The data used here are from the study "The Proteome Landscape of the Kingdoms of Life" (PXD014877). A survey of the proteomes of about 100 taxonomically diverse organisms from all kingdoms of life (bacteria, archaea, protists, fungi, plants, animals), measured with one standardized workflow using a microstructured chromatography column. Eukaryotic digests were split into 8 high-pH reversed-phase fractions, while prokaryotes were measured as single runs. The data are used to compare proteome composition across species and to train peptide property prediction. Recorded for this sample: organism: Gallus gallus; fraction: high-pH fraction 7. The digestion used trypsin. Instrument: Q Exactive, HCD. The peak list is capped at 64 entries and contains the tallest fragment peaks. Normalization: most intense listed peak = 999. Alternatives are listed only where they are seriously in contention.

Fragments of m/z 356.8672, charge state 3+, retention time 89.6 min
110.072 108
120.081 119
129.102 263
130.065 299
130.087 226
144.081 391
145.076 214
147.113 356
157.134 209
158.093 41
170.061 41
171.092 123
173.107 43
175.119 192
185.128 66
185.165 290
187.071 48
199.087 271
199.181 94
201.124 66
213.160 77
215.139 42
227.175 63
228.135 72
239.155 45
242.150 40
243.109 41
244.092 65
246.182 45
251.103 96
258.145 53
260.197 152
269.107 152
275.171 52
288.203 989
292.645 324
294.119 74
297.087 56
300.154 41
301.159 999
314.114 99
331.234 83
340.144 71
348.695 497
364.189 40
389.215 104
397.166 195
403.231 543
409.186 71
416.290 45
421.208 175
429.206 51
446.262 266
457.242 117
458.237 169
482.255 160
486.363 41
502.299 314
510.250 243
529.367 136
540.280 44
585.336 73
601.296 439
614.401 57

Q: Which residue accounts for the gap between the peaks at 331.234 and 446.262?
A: Between the peaks lies a gap of 115.028, matching aspartate (D), for which the residue mass is 115.027.

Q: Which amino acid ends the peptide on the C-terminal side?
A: That is lysine (K).

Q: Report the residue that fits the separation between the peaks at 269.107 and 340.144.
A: gap=71.037; residue=alanine (A); residue mass=71.037

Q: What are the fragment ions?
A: 147.113 [y1 +K] | 260.197 [y2 +I] | 331.234 [y3 +A] | 446.262 [y4 +D] | 269.107 [b2 +MH] | 340.144 [b3 +A] | 397.166 [b4 +G] | 199.087 [b4++] | 510.250 [b5 +L] | 129.102 [y1-H2O] | 130.087 [y1-NH3] | 482.255 [a5] | 110.072 [immonium H]

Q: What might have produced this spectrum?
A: MHAGLIDAIK
Match probability: 99%

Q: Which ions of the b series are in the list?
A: b2, b3, b4 and b5.

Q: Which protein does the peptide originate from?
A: Torsin-1A (TOR1A, O14656, Homo sapiens), residues 175 to 184 (other genes whose proteins hold it: 8).

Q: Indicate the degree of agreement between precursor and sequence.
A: Error in ppm: 0.0 (calculated m/z 356.8672).